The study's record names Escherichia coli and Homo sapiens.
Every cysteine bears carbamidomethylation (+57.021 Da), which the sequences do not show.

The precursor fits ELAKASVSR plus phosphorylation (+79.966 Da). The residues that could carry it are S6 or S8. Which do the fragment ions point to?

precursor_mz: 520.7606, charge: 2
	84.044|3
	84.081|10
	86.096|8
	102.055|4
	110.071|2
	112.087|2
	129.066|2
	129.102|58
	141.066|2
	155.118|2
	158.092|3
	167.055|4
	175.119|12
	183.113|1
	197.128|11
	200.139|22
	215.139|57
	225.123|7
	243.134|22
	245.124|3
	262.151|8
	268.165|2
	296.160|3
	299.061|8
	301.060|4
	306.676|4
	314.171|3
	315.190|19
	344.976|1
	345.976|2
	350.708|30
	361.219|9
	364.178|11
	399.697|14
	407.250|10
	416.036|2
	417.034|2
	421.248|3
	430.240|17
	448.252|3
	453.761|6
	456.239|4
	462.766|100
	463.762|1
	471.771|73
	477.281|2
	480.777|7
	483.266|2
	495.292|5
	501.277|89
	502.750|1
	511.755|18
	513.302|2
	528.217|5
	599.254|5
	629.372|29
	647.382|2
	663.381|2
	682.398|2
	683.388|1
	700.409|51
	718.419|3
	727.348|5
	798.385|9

Modified at S6: ELAKAS(+79.97)VSR. It is S6, and not S8, that fits y2 at 262.151 and y3 at 361.219.

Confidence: very strong
Annotation: immonium E-H2O = 84.044 | immonium K-NH3 = 84.081 | immonium L/I = 86.096 | a1 = 102.055 | immonium R-NH3 = 112.087 | y1-NH3 = 158.092 | y1 = 175.119 | int(AK) = 200.139 | a2 = 215.139 | b2-H2O = 225.123 | b2 = 243.134 | y2-NH3 = 245.124 | y2 = 262.151 | b3-H2O = 296.160 | b3 = 314.171 | y6-H3PO4 2+ = 315.190 | y7-H3PO4 2+ = 350.708 | y3 = 361.219 | y6 2+ = 364.178 | y7 2+ = 399.697 | y8-H3PO4 2+ = 407.250 | y4-H3PO4 = 430.240 | y8 2+ = 456.239 | p-H3PO4 2+ = 471.771 | b5-H2O = 495.292 | y5-H3PO4 = 501.277 | p-H2O 2+ = 511.755 | b5 = 513.302 | y4 = 528.217 | y5 = 599.254 | y6-H3PO4 = 629.372 | y7-H3PO4 = 700.409 | y6 = 727.348 | y7 = 798.385